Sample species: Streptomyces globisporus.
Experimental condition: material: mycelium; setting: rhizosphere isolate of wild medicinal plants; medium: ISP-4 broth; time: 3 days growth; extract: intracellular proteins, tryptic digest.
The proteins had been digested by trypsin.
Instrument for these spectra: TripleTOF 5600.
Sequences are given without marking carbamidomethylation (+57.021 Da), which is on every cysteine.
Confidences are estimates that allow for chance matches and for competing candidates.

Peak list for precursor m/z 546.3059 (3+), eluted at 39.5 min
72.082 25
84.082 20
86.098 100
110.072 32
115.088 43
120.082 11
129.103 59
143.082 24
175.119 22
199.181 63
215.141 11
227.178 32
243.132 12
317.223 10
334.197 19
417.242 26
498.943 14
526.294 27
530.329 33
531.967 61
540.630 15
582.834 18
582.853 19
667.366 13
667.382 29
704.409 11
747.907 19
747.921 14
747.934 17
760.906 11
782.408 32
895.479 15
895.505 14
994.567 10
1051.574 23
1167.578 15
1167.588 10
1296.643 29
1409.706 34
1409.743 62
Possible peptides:
* [+43.0058]-VSDKLGVIDHLLER [0.85]
Mods: carbamylation on the N-terminus
Calculated mass: 1635.8944 Da
Cleavages seen: 11 of 13
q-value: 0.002
Source protein: Phosphoglycerate kinase (pgk, A0ABN8V585)
Position in protein: 203-216
Species: Streptomyces globisporus
Measured neutral mass: 1635.896 Da
Labelled peaks: [(72.082, "imm V"), (84.082, "imm K-NH3"), (86.098, "imm L/I"), (110.072, "imm H"), (115.088, "a1"), (143.082, "b1"), (175.119, "y1"), (243.132, "int(LE)"), (334.197, "y5++"), (417.242, "y3"), (498.943, "y13+++"), (526.294, "y9++"), (530.329, "y4"), (540.630, "prec-NH3+++"), (582.834, "y10++"), (667.382, "y5"), (704.409, "y12++"), (747.921, "y13++"), (782.408, "y6"), (895.505, "y7"), (994.567, "y8"), (1051.574, "y9")]